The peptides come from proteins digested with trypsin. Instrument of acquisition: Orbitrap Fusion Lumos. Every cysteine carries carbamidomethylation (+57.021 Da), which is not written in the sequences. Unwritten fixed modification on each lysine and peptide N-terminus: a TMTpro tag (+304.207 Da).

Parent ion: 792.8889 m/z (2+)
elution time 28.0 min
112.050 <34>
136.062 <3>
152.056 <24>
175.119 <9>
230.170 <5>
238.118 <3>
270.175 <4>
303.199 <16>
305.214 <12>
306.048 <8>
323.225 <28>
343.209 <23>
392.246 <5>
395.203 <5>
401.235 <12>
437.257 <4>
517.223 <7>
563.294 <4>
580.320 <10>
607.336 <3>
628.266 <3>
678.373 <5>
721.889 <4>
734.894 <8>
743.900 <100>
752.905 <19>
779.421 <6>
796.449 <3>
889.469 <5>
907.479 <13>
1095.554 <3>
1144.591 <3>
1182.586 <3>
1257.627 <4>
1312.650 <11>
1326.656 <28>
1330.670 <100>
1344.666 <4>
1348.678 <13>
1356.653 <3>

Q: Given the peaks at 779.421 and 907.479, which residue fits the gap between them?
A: The gap is 128.058, which matches glutamine (Q), residue mass 128.059.

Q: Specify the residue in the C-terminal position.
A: Arginine, written R.

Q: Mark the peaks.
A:
- y1, 175.119
- intact tag, 305.214
- y3, 343.209
- b1, 392.246
- y6-H3PO4, 580.320
- b3, 607.336
- b4, 678.373
- parent-H3PO4++, 743.900
- b5, 779.421
- b6-H2O, 889.469
- b6, 907.479
- y11-H3PO4, 1095.554
- b9-H3PO4, 1144.591

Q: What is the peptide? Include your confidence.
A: SQSATQPAS[Phospho]PAR - confident, 99%

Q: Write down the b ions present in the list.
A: b1, b3, b4, b5 and b6.

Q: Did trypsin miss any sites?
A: Missed cleavages: none.